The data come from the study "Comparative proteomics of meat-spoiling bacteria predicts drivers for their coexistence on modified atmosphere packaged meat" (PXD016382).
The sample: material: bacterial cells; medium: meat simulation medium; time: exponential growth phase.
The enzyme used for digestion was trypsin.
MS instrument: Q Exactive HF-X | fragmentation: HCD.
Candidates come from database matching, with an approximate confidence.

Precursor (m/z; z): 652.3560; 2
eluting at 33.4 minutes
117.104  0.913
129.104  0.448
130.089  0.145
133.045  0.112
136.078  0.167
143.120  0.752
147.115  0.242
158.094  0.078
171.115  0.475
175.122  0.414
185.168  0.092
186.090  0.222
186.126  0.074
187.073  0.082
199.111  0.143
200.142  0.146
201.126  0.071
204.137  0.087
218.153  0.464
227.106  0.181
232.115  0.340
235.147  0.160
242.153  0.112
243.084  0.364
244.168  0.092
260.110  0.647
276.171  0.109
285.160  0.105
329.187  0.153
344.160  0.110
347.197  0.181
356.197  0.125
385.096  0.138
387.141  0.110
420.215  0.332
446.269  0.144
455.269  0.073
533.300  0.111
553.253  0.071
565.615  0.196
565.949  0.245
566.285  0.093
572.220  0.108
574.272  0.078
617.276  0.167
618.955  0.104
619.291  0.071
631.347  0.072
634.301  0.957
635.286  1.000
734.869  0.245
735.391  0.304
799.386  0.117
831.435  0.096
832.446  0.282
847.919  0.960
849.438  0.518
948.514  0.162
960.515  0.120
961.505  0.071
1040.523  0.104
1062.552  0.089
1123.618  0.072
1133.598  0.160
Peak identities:
ion	m/z
y1	147.12
y3	420.22
y4	533.30
y7	849.44
y8	948.51
y9	1062.55
y10	1133.60
b2	171.12
b3	242.15
b4	356.20
b5	455.27
y1-H2O	129.10
y1-NH3	130.09
y7-H2O	831.44
a2	143.12
internal VAN	285.16
Call: AVANVNTTISE(cam)K (prob. 0.75)
Measured neutral mass: 1302.697 Da